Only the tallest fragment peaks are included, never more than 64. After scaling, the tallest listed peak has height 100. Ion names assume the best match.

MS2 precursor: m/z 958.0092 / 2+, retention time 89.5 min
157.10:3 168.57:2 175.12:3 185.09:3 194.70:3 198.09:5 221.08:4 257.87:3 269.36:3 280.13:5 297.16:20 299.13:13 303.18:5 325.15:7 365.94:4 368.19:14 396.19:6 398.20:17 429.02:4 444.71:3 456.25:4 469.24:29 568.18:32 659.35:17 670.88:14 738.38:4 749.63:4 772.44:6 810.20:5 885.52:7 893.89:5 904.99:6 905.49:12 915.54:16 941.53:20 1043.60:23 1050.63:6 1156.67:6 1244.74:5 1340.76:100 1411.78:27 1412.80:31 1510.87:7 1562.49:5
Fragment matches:
mz,ion
175.12,y1
303.18,y3
659.35,y7
772.44,y8
885.52,y9
1043.60,y11
1156.67,y12
1340.76,y14
670.88,y14²⁺
1411.78,y15
1510.87,y16
456.25,y5-NH3
157.10,int. VG
185.09,int. PS
1412.80,y15 M+1
Rank 1: [Acetyl]-M[Oxidation]SQVAPSLSALIGEAVGAR
Conf.: good, 90%
Could also be: none
PTMs: acetylation on the N-terminus and oxidation on M1; Theoretical neutral mass: 1913.9881 Da; Error: +8.2 ppm; Protein's organism: Homo sapiens; Neutral mass: 1914.004 Da

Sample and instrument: Species sampled: Homo sapiens. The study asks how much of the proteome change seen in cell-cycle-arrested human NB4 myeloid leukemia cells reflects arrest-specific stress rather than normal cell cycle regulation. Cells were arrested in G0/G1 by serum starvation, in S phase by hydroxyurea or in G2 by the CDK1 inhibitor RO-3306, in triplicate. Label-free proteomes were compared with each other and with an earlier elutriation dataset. The protease used was trypsin. Peptides were fragmented with HCD.